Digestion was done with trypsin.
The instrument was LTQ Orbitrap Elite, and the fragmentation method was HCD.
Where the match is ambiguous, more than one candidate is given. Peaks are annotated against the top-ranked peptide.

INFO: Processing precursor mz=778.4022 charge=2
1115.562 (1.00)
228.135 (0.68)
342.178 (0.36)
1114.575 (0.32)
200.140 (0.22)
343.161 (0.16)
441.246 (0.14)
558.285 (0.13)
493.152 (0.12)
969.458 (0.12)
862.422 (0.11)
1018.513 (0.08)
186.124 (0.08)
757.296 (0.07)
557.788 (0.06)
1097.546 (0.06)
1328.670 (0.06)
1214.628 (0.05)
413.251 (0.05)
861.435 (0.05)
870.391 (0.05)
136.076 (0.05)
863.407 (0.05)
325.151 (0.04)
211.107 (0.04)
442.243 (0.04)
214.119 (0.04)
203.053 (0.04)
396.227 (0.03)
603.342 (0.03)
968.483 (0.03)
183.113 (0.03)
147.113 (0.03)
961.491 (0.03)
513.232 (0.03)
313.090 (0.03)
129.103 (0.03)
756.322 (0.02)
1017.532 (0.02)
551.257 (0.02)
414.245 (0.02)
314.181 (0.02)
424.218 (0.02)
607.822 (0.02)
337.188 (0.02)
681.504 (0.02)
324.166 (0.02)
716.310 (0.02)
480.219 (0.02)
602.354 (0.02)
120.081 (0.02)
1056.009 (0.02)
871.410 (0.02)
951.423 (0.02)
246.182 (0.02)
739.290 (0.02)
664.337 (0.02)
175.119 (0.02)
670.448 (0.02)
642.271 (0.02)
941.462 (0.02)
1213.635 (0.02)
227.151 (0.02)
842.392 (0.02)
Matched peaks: 129.103 is y1-18, 147.113 is y1, 186.124 is int. NV-28, 200.140 is a2, 211.107 is b2-17, 214.119 is int. NV, 228.135 is b2, 246.182 is y2, 314.181 is a3, 324.166 is b3-18, 325.151 is b3-17, 342.178 is b3, 413.251 is a4, 424.218 is b4-17, 441.246 is b4, 513.232 is int. PGVGSD, 558.285 is y11^2, 603.342 is y5, 607.822 is y12^2, 862.422 is y8, 961.491 is y9, 1018.513 is y10, 1097.546 is y11-18, 1115.562 is y11, 1214.628 is y12, 1328.670 is y13
Possible sequences:
1. NLNVPGVGSDQ[Deamidated]DLVK, 0.80